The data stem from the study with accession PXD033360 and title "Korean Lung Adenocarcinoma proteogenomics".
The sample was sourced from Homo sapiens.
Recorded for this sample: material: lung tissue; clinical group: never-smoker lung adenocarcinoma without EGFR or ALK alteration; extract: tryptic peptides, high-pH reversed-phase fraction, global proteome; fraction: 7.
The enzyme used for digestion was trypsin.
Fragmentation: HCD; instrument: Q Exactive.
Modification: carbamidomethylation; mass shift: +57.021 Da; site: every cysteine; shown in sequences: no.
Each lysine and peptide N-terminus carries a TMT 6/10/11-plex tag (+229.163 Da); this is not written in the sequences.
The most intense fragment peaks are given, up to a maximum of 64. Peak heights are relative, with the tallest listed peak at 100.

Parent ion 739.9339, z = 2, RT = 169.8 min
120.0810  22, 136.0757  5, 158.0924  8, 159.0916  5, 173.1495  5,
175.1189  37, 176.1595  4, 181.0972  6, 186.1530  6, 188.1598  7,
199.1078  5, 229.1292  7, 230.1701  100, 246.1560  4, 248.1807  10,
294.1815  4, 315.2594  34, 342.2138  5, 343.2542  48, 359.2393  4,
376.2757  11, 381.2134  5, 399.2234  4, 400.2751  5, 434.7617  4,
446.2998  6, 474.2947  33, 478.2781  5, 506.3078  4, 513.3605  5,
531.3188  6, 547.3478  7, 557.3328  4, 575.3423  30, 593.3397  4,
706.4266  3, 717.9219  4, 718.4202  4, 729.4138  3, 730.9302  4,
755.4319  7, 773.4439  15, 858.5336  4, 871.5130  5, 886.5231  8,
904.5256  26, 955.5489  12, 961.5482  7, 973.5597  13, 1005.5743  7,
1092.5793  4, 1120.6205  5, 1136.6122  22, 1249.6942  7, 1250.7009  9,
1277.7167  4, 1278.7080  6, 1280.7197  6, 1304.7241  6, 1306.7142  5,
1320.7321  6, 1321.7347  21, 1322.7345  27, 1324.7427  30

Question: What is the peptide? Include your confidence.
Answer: LMTPTLSFLAR
Posterior probability: 99%

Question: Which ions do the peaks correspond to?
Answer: 230.1701 = cleaved tag, 343.2542 = b(1), 175.1189 = y(1), 315.2594 = a(1), 474.2947 = b(2), 575.3423 = b(3), 904.5256 = y(8), 1136.6122 = y(10), 120.0810 = imm F, 773.4439 = b(5), 973.5597 = b(7), 955.5489 = b(7)-H2O, 886.5231 = b(6), 158.0924 = y(1)-NH3, 229.1292 = y(2)-NH3, 1005.5743 = y(9), 755.4319 = b(5)-H2O, 547.3478 = a(3), 446.2998 = a(2), 181.0972 = TP-H2O internal, 199.1078 = TP internal, 1120.6205 = b(8), 342.2138 = y(3)-NH3, 359.2393 = y(3), 246.1560 = y(2), 730.9302 = prec-H2O++, 399.2234 = PTLS internal, 557.3328 = b(3)-H2O, 506.3078 = y(4), 593.3397 = y(5), 858.5336 = a(6), 706.4266 = y(6)

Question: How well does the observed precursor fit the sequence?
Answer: Using the theoretical m/z of 739.9338, one obtains an error of +0.2 ppm.

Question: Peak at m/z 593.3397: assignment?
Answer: The signal at m/z 593.3397 is annotated y(5): the last 5 residues (SFLAR), charge 1+.

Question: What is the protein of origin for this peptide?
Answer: MAP7 domain-containing protein 1 (MAP7D1, Q3KQU3), residues 300 to 310.

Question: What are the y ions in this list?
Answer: y1, y2, y3, y4, y5, y6, y8, y9 and y10.